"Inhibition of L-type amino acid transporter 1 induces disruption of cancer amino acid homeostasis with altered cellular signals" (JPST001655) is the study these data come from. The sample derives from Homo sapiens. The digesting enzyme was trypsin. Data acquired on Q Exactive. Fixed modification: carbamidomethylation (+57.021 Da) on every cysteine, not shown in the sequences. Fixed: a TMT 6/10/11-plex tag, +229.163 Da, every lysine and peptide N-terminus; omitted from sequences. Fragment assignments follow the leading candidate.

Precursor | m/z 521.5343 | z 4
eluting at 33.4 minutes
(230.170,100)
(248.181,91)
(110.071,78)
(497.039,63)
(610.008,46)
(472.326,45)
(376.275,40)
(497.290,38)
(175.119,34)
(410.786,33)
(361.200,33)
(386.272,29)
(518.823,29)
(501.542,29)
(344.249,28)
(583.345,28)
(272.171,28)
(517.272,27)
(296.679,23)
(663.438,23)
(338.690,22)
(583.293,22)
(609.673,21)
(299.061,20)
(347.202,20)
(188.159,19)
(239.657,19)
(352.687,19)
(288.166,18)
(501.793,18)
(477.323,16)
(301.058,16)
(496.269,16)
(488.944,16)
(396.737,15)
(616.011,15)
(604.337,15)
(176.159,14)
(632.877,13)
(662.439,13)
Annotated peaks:
| m/z | ion |
|---|---|
| 376.28 | y1 |
| 410.79 | y3++ |
| 518.82 | y5++ |
| 583.35 | y6++ |
| 632.88 | y7++ |
| 386.27 | b1 |
| 296.68 | b3-H3PO4++ |
| 361.20 | b4-H3PO4++ |
| 583.29 | b8-H3PO4++ |
| 497.04 | precursor-H3PO4++++ |
| 517.27 | precursor-NH3++++ |
| 110.07 | imm(H) |
| 230.17 | cleaved tag |
| 497.29 | precursor-H3PO4++++ iso1 |
Top hit: RHS[Phospho]EVETDSKK
Confidence: near certain
Could also be: none close
Modified residues: phosphorylation on S3
Monoisotopic mass: 2082.1079 Da
Precursor error: +0.1 ppm
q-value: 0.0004
Protein match: Cell growth-regulating nucleolar protein (LYAR, Q9NX58)
Organism: Homo sapiens
Residues the ladder does not order: H2-E4, T7-D8, S9-K10